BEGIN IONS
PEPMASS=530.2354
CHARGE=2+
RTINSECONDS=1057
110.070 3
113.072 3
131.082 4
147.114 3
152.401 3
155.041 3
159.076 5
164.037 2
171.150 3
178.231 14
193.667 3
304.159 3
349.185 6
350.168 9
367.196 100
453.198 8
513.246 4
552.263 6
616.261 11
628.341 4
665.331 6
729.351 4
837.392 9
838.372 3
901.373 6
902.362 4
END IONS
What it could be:
#1 GTGDLYMM[Oxidation]R | 0.50
#2 GTGDLYM[Oxidation]MR | 0.50
These differ only in where the modification sits.
From protein: Uncharacterized protein (I4F81_005209, A0ACC3BYS5)
Neutral mass: 1058.456 Da
Fragment matches (best match): {"a2": 131.082, "b2": 159.076, "y3": 453.198, "y4-CH4SO": 552.263, "y4": 616.261, "y5": 729.351, "y7-CH4SO": 837.392, "y7": 901.373}

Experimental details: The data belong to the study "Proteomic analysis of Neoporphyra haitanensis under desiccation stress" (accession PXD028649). This sample is of Pyropia haitanensis origin. Experimental condition: material: thalli; treatment: hydrated (control). Proteins were subjected to digestion with trypsin. Setup: Orbitrap Fusion Lumos, HCD.